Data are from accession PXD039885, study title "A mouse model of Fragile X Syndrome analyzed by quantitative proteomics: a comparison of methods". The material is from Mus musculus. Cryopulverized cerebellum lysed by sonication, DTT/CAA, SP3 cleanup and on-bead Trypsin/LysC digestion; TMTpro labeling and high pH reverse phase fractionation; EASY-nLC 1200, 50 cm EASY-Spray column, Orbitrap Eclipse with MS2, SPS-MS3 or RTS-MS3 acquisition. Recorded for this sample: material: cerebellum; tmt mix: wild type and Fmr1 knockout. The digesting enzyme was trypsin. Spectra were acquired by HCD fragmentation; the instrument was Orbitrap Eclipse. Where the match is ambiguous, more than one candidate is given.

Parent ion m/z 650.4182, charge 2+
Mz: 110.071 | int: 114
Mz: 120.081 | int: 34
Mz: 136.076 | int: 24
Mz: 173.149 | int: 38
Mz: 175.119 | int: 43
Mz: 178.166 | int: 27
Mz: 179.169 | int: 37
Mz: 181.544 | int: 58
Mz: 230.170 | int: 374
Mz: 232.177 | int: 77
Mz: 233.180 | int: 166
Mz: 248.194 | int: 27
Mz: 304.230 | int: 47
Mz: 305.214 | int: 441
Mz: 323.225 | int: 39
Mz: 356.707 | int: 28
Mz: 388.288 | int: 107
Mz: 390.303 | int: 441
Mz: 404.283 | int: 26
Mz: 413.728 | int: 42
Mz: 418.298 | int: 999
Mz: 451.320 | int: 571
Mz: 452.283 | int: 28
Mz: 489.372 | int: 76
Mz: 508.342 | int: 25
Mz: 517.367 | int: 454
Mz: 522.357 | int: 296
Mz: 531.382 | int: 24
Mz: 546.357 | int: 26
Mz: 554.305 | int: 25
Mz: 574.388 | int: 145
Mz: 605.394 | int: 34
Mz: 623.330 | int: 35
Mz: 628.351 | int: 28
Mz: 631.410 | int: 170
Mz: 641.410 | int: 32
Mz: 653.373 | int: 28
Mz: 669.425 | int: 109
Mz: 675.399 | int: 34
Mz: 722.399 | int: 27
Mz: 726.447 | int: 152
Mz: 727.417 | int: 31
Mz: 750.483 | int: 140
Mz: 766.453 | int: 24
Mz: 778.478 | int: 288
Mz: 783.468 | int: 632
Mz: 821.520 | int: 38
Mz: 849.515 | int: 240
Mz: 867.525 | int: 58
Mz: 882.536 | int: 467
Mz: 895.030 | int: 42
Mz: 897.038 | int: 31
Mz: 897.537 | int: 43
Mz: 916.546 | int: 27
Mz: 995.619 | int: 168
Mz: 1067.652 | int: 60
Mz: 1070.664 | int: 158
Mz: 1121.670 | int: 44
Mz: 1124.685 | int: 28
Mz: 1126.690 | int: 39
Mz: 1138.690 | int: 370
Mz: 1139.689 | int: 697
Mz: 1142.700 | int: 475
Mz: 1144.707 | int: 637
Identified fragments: 120.081 [F immonium], 305.214 [cleaved tag], 390.303 [a(1)], 418.298 [b(1)], 451.320 [y(1)], 489.372 [a(2)], 517.367 [b(2)], 522.357 [y(2)], 574.388 [b(3)], 631.410 [b(4)], 641.410 [prec-H2O²⁺], 669.425 [y(3)], 726.447 [y(4)], 750.483 [a(5)], 778.478 [b(5)], 783.468 [y(5)], 821.520 [a(6)], 849.515 [b(6)], 882.536 [y(6)]
Best hit: (+304.21)-LVGGFAK(+304.21)
Probability correct: 99%
Modified residues: a TMTpro tag on the N-terminus and a TMTpro tag on K7 | Elemental formula: C49[13C]14H104N10[15N]4O14 | Error: +0.8 ppm | Matched intensity: 56% | Bond coverage: 6 of 6 | Order not shown by the fragments: none